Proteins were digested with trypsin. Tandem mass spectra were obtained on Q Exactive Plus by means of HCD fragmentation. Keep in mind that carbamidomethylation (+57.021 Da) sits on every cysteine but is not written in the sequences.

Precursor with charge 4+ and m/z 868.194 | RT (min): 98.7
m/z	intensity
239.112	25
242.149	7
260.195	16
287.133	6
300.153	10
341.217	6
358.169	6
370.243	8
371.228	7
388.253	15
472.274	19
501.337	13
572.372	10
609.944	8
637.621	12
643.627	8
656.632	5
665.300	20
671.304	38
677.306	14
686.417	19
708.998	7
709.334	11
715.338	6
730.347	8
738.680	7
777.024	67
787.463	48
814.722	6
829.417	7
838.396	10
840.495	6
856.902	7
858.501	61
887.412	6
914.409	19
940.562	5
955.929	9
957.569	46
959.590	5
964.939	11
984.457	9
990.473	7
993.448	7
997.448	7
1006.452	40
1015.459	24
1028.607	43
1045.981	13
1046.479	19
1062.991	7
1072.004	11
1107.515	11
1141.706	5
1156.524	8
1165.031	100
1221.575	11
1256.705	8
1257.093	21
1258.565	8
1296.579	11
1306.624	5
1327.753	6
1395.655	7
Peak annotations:
- 260.195: y2 +IK
- 388.253: y3 +Q
- 501.337: y4 +L
- 572.372: y5 +A
- 686.417: y6 +N
- 787.463: y7 +T
- 858.501: y8 +A
- 957.569: y9 +V
- 1028.607: y10 +A
- 1256.705: y12 +DI
- 1327.753: y13 +A
- 239.112: b2 +TH
- 730.347: b7
- 829.417: b8 +V
- 856.902: b16++
- 914.409: b17++ +D
- 609.944: b17+++
- 964.939: b18++ +T
- 643.627: b18+++
- 1015.459: b19++ +T
- 677.306: b19+++
- 1072.004: b20++ +I
- 1107.515: b21++ +A
- 738.680: b21+++
- 1165.031: b22++ +D
- 777.024: b22+++
- 1221.575: b23++ +I
- 814.722: b23+++
- 1257.093: b24++ +A
- 838.396: b24+++
- 1306.624: b25++ +V
- 990.473: b29+++
- 370.243: y3-H2O
- 371.228: y3-NH3
- 840.495: y8-H2O
- 955.929: b18-H2O++
- 1006.452: b19-H2O++
- 1062.991: b20-H2O++
- 1156.524: b22-NH3++
- 242.149: internal LQ
- 287.133: internal ATN
- 300.153: internal IAD
- 358.169: internal ATNA
Plausible peptides:
1. THGYTAVVSHRSGETEDTTIADIAVATNALQIK: very high
Modified residues: none
Chemical formula: C148H241N43O53
Monoisotopic mass: 3468.7485 Da
Explained intensity: 78%
Bonds covered: 19 of 32
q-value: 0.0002